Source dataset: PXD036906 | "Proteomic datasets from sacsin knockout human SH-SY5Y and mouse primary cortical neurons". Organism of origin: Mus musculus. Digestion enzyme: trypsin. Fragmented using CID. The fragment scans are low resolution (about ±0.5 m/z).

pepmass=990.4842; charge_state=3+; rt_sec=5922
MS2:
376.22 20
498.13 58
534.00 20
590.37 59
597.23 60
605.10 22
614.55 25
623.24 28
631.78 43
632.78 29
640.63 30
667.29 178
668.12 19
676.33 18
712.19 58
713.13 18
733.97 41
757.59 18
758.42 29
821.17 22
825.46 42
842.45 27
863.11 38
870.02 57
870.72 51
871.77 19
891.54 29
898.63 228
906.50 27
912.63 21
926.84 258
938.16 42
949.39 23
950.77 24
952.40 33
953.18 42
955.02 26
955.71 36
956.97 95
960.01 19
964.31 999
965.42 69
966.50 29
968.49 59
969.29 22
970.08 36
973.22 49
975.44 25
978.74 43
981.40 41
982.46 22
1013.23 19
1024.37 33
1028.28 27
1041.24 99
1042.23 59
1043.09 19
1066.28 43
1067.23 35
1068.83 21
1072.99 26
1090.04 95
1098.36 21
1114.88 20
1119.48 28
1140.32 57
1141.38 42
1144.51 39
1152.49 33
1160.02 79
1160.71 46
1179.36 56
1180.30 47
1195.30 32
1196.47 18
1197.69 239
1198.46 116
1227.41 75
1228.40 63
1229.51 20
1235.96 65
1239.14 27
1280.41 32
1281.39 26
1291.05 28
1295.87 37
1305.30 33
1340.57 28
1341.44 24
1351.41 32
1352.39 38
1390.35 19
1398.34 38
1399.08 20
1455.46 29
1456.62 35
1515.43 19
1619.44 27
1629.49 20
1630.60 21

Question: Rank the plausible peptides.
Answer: [TMT6plex]-EVFESMNLTAYDLSVDTLDVHADR
Match confidence: almost certain
Runners-up: none

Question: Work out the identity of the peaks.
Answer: 498.13 [y4], 597.23 [y5], 667.29 [y18-H2O^3+ or b10-H2O^2+], 712.19 [y6], 713.13 [y6 M+1], 821.17 [b5], 1041.24 [y9], 1042.23 [y9 M+1], 1140.32 [y10], 1141.38 [y10 M+1], 1179.36 [b8], 1180.30 [b8 M+1], 1280.41 [b9], 1281.39 [b9 M+1], 1351.41 [b10], 1455.46 [y13], 1629.49 [b12], 1630.60 [b12 M+1]

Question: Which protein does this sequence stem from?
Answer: AMP deaminase 2 (Ampd2, Q9DBT5), residues 404 to 427.

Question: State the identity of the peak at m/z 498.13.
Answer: For m/z 498.13, the assignment is y4: the last 4 residues (HADR), charge 1+.